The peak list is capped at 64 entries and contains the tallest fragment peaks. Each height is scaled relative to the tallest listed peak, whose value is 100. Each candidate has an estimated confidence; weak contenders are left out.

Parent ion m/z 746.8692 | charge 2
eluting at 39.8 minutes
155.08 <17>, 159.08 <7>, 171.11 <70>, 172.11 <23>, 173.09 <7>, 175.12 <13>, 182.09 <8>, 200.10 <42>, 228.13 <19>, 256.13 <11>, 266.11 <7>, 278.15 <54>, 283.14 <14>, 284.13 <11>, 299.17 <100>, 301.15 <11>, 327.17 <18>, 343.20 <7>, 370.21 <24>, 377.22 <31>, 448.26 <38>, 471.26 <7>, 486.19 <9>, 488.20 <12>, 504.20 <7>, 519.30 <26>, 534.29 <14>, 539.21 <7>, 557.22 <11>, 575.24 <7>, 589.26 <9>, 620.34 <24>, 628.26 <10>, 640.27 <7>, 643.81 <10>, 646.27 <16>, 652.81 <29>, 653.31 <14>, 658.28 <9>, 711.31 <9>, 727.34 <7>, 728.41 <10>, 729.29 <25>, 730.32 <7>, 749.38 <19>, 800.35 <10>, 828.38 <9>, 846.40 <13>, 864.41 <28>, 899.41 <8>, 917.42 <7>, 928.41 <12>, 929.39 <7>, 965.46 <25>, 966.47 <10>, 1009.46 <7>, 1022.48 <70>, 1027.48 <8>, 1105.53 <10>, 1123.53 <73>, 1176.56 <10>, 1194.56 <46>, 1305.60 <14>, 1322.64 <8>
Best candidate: AVQATGTDETAAVMK
Confidence: 0.99
Molecular formula: C61H105N17O24S
Explained intensity: 73%
Taxon: Cupriavidus metallidurans
Identified fragments:
155.08 <17> "internal AT-H2O", 159.08 <7> "internal TG", 171.11 <70> "b2", 172.11 <23> "internal QA-CO", 173.09 <7> "internal AT", 175.12 <13> "unknown", 182.09 <8> "unknown", 200.10 <42> "internal QA", 228.13 <19> "internal VQ", 256.13 <11> "unknown", 266.11 <7> "unknown", 278.15 <54> "y2", 283.14 <14> "internal QAT-H2O", 284.13 <11> "unknown", 299.17 <100> "b3", 301.15 <11> "internal QAT", 327.17 <18> "unknown", 343.20 <7> "internal TAAV", 370.21 <24> "b4", 377.22 <31> "y3", 448.26 <38> "y4", 471.26 <7> "b5", 486.19 <9> "unknown", 488.20 <12> "unknown", 504.20 <7> "unknown", 519.30 <26> "y5", 534.29 <14> "unknown", 539.21 <7> "unknown", 557.22 <11> "unknown", 575.24 <7> "unknown", 589.26 <9> "unknown", 620.34 <24> "y6", 628.26 <10> "unknown", 640.27 <7> "unknown", 643.81 <10> "unknown", 646.27 <16> "unknown", 652.81 <29> "y13-H2O^2", 653.31 <14> "y13-NH3^2", 658.28 <9> "unknown", 711.31 <9> "unknown", 727.34 <7> "unknown", 728.41 <10> "unknown", 729.29 <25> "unknown", 730.32 <7> "unknown", 749.38 <19> "y7", 800.35 <10> "unknown", 828.38 <9> "unknown", 846.40 <13> "y8-H2O", 864.41 <28> "y8", 899.41 <8> "unknown", 917.42 <7> "unknown", 928.41 <12> "unknown", 929.39 <7> "unknown", 965.46 <25> "y9", 966.47 <10> "unknown", 1009.46 <7> "unknown", 1022.48 <70> "y10", 1027.48 <8> "b11-H2O", 1105.53 <10> "y11-H2O", 1123.53 <73> "y11", 1176.56 <10> "y12-H2O", 1194.56 <46> "y12", 1305.60 <14> "y13-NH3", 1322.64 <8> "y13"

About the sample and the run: Origin (species): Cupriavidus metallidurans CH34. Recorded for this sample: medium: Tris-buffered mineral salt medium with sodium gluconate. The protein sample was treated with trypsin for digestion. The instrument in this experiment was Orbitrap Exploris 480; ions were fragmented by HCD.